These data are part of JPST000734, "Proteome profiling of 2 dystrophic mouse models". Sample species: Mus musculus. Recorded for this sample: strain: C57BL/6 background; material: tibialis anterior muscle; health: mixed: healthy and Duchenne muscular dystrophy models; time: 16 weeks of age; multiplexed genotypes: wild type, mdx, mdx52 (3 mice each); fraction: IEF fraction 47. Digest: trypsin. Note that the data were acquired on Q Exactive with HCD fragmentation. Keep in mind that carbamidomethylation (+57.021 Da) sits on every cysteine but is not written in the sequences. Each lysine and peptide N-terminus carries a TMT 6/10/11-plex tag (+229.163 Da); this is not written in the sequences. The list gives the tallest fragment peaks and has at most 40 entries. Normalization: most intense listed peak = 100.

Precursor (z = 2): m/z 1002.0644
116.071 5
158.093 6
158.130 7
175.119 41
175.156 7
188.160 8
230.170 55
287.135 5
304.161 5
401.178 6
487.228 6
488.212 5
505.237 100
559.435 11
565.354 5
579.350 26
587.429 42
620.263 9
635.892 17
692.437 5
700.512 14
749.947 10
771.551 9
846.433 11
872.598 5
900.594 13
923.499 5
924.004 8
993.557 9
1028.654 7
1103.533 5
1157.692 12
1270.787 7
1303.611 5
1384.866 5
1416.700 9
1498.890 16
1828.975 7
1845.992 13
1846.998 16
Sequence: KLAEQELLDSNER (0.99)
Modifications: only the fixed ones; Formula: C80[13C]8H149N21[15N]2O29; Calculated monoisotopic mass: 2002.1101 Da; Error: +2.1 ppm; Bonds covered: 11 of 12; Protein's organism: Mus musculus; Neutral mass: 2002.114 Da; Stretches of unproven order: S10-N11
Peak labels: y4 at 505.237 | cleaved tag at 230.170 | b1 at 587.429 | y1 at 175.119 | b6 2+ at 579.350 | b7 2+ at 635.892 | b9 at 1498.890 | b2 at 700.512 | b4 at 900.594 | b6 at 1157.692 | y7 at 846.433 | a1 at 559.435 | b9 2+ at 749.947 | b3 at 771.551 | y5 at 620.263 | y12 at 1416.700 | precursor-NH3 2+ at 993.557 | b7 at 1270.787 | b5 at 1028.654 | y3-NH3 at 401.178 | y1-NH3 at 158.093 | y4-H2O at 487.228 | y9 at 1103.533 | y2 at 304.161 | y11 at 1303.611 | y2-NH3 at 287.135 | y4-NH3 at 488.212 | a4 at 872.598 | b8 2+ at 692.437